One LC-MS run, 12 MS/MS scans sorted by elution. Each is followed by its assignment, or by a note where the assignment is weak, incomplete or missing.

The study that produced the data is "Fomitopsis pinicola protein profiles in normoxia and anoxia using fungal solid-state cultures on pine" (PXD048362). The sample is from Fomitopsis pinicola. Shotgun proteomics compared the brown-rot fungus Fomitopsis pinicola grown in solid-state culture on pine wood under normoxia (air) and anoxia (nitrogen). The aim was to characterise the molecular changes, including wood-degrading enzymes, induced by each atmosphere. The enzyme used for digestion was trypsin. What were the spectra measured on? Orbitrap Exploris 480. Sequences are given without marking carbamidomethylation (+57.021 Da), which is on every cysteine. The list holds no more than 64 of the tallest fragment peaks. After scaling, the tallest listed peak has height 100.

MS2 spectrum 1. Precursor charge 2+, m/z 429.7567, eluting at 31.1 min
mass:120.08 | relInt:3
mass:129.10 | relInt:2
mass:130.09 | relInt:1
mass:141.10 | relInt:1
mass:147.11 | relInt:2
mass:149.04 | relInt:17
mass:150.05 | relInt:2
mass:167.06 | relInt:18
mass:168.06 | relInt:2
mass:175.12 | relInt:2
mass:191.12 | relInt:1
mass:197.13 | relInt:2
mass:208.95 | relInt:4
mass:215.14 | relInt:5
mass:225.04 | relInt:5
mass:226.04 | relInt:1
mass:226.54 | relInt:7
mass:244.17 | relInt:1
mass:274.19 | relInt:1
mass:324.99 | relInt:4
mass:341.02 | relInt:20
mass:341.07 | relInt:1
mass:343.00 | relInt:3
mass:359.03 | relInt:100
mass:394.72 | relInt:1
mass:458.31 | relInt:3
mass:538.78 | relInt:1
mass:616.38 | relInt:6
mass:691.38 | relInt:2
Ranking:
1. EISAAIVR, 0.90
Precursor mass error: +2.1 ppm
Cleavages seen: 4 of 7
Fragment ions:
175.12: y1
215.14: a2
274.19: y2
458.31: y4
616.38: y6

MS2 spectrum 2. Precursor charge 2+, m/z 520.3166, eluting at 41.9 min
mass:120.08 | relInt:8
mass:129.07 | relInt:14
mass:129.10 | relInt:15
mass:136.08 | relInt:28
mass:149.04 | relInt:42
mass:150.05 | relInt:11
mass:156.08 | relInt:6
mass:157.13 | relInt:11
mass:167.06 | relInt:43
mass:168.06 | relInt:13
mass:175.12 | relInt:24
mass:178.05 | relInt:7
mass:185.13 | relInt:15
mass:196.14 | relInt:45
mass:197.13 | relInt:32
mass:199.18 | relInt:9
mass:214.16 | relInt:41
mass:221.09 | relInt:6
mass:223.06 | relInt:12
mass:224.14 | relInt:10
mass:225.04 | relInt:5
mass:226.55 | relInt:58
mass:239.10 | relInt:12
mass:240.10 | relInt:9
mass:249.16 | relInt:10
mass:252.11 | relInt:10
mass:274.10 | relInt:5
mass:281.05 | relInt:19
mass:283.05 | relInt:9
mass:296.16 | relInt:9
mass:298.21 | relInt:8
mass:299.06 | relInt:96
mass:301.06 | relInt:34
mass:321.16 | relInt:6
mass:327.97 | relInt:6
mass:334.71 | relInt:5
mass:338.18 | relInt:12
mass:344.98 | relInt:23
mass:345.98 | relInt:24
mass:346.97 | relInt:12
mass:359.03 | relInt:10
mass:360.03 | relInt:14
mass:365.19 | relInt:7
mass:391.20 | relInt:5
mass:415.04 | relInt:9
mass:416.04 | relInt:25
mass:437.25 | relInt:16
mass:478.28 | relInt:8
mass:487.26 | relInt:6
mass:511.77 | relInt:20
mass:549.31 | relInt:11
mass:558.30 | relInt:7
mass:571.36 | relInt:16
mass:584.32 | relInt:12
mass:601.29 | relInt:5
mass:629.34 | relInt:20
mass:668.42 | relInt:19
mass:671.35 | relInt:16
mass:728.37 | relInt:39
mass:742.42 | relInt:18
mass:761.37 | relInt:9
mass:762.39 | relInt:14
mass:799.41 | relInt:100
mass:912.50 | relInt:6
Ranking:
1. ALILAATPNR, 0.90
Precursor mass error: +0.1 ppm
Cleavages seen: 6 of 9
Fragment ions:
157.13: a2
175.12: y1
185.13: b2
298.21: b3
487.26: y4
558.30: y5
629.34: y6
742.42: y7
Probably mixed in: QIAGSFVYR, charge 2, m/z 520.78; its peaks: y2 338.18, y3 437.25, y4 584.32, y5 671.35, y6 728.37, y7 799.41, y8 912.50

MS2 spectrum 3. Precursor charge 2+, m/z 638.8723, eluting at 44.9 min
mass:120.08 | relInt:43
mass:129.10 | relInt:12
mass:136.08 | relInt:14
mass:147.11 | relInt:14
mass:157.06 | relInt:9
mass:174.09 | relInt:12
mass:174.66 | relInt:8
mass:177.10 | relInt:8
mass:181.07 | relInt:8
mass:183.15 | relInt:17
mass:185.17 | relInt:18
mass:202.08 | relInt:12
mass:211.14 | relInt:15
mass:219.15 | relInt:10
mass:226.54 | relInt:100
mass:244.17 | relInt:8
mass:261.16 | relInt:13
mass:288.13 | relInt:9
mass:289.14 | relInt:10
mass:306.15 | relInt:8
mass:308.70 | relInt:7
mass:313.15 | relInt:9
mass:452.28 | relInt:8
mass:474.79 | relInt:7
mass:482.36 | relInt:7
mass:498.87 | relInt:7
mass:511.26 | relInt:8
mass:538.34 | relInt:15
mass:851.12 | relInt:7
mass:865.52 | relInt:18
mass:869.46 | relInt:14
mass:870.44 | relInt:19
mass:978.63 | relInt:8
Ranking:
1. NSPLAVAHLINK, 0.90
Precursor mass error: +0.1 ppm
Cleavages seen: 5 of 11
Fragment ions:
129.10: y1-H2O
147.11: y1
174.09: a2
202.08: b2
261.16: y2
538.34: y10 2+
865.52: y8
978.63: y9

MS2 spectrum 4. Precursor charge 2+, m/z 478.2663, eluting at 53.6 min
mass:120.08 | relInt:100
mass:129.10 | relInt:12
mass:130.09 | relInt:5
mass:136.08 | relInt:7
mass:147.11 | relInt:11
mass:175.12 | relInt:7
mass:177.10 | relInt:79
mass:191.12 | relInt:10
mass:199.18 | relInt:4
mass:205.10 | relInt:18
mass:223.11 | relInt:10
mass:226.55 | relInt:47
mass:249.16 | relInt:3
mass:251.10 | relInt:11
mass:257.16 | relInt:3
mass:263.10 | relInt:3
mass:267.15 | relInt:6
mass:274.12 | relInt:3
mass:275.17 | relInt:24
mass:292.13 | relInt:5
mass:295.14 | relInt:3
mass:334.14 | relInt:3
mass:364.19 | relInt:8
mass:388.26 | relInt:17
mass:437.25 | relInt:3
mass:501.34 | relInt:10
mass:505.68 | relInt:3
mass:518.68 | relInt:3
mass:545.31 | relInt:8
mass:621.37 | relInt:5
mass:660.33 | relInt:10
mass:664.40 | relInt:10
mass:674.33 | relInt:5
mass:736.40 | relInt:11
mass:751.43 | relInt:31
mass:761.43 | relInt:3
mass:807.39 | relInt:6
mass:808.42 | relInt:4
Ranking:
1. GFSYIIGAK, 0.99
Precursor mass error: +0.6 ppm
Cleavages seen: 6 of 8
Fragment ions:
120.08: immonium F
129.10: y1-H2O
130.09: y1-NH3
136.08: immonium Y
147.11: y1
177.10: a2
205.10: b2
223.11: int(SY-CO)
251.10: int(SY)
257.16: y3-H2O
274.12: b3-H2O
275.17: y3
292.13: b3
364.19: int(SYI)
388.26: y4
501.34: y5
664.40: y6
751.43: y7

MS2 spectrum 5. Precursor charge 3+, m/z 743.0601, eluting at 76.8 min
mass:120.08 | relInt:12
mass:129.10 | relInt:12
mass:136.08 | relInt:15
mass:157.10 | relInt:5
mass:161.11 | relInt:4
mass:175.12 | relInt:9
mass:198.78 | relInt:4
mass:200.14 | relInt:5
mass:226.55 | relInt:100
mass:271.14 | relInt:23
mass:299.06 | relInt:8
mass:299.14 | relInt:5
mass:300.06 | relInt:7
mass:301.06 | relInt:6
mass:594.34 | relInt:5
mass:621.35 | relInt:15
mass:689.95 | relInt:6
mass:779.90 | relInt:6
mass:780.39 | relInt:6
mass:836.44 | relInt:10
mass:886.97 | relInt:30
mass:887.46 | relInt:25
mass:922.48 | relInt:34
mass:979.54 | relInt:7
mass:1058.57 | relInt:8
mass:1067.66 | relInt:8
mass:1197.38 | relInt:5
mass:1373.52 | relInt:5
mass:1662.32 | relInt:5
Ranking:
1. GVNLATLDSDARDQLALEVAR, 0.90
Precursor mass error: -0.9 ppm
Cleavages seen: 8 of 20
Fragment ions:
129.10: a2
157.10: b2
175.12: y1
271.14: b3
621.35: y11 2+
779.90: y14 2+
836.44: y15 2+
886.97: y16 2+
922.48: y17 2+

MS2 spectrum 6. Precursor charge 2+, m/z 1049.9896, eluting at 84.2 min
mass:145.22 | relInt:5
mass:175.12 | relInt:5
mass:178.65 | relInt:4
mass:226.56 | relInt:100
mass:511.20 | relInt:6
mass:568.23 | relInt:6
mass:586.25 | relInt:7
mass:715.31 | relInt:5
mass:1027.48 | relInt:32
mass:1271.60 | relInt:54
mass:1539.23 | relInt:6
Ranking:
1. ELGGDGGELPFPGSATFYER, 0.60
2. something else, 0.40
Fragment ions:
175.12: y1
568.23: b7-H2O
586.25: b7
1027.48: y9
1271.60: y11

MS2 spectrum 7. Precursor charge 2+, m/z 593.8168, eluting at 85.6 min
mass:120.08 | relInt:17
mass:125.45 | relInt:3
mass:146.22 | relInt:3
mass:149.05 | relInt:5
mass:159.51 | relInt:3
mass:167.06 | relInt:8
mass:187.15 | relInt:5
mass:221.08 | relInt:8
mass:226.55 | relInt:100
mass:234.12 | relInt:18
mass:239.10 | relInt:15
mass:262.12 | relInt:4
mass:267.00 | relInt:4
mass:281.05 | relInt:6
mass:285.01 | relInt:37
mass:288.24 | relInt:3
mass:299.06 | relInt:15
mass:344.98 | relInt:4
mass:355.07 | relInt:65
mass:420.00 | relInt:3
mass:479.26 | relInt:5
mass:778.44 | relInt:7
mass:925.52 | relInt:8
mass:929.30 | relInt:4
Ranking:
1. NFFSVINFAK, 0.90
Precursor mass error: +0.7 ppm
Cleavages seen: 3 of 9
Fragment ions:
120.08: immonium F
234.12: a2
262.12: b2
479.26: y4
778.44: y7
925.52: y8

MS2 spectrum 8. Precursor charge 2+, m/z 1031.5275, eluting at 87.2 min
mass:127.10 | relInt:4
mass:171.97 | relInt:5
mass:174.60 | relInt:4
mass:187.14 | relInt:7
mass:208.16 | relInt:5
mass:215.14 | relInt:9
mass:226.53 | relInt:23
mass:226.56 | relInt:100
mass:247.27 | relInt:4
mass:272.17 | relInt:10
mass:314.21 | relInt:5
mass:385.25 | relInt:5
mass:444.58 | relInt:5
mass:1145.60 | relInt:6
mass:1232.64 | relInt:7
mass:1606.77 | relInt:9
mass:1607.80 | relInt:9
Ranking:
1. TIVAAGGMESMSNAPFLLPR, 0.90
Precursor mass error: +0.8 ppm
Cleavages seen: 7 of 19
Fragment ions:
187.14: a2
215.14: b2
272.17: y2
314.21: b3
385.25: b4
1145.60: y10
1232.64: y11
1606.77: y15

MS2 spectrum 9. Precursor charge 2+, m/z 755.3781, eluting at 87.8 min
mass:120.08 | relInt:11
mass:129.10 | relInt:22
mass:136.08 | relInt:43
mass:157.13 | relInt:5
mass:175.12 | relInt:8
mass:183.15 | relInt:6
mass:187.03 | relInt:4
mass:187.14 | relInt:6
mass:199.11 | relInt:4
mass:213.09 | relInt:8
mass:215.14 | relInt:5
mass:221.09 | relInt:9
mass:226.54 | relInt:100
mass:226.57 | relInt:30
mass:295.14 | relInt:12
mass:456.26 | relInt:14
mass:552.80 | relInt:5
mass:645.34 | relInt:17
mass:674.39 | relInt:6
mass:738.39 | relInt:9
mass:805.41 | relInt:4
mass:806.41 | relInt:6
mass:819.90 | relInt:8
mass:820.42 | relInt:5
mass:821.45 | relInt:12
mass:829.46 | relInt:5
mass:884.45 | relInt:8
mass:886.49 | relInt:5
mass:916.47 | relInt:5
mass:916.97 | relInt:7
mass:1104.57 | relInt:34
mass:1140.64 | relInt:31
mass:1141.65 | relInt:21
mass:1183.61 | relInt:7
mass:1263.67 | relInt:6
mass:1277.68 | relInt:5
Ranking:
1. YGGQPWFSDIIAR, 0.90
Precursor mass error: +0.3 ppm
Cleavages seen: 4 of 12
Fragment ions:
120.08: immonium F
136.08: immonium Y
175.12: y1
221.09: b2
645.34: y11 2+
674.39: y6
821.45: y7

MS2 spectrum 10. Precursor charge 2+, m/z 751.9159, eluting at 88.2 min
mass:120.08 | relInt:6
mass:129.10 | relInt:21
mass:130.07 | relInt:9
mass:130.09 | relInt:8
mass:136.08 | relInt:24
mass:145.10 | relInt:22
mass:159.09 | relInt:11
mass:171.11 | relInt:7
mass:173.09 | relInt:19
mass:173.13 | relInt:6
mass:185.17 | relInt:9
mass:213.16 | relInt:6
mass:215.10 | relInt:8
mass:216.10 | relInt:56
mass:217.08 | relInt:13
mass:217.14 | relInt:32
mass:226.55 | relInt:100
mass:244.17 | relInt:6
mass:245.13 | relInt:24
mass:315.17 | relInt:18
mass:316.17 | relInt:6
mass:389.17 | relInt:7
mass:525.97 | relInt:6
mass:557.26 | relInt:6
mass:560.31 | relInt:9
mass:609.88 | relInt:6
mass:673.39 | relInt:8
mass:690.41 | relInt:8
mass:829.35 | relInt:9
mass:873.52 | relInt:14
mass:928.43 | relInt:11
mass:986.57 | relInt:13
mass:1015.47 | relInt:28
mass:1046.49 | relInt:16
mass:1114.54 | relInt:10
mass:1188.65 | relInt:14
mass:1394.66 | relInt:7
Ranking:
1. TNVAMLTVLNELGK, 0.90
Precursor mass error: -0.1 ppm
Cleavages seen: 6 of 13
Fragment ions:
129.10: y1-H2O
130.09: y1-NH3
216.10: b2
315.17: b3
560.31: y5
673.39: y6
873.52: y8
986.57: y9
1188.65: y11

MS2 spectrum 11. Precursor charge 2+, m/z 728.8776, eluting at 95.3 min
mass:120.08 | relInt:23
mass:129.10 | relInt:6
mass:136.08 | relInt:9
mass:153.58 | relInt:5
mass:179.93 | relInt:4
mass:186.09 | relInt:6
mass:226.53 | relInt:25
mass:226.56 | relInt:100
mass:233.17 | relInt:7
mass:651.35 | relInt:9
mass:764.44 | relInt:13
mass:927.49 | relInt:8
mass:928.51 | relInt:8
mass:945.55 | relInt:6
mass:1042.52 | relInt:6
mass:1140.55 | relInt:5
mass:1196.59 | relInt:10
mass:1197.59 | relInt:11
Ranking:
1. LFGPDYLEVFTR, 0.90
Precursor mass error: +0.6 ppm
Cleavages seen: 5 of 11
Fragment ions:
120.08: immonium F
136.08: immonium Y
233.17: a2
651.35: y5
764.44: y6
927.49: y7
1042.52: y8
1196.59: y10

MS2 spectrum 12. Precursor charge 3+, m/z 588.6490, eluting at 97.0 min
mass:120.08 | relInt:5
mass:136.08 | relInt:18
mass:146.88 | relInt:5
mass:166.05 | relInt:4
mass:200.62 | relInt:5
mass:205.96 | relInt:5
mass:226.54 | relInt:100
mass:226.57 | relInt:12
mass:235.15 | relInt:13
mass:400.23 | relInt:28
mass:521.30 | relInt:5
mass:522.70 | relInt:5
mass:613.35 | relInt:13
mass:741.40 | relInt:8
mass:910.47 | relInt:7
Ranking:
1. YVYLEELLQNVPGAR, 0.90
Precursor mass error: -0.1 ppm
Cleavages seen: 4 of 14
Fragment ions:
136.08: immonium Y
200.62: y4 2+
235.15: a2
400.23: y4
613.35: y6
741.40: y7
910.47: b7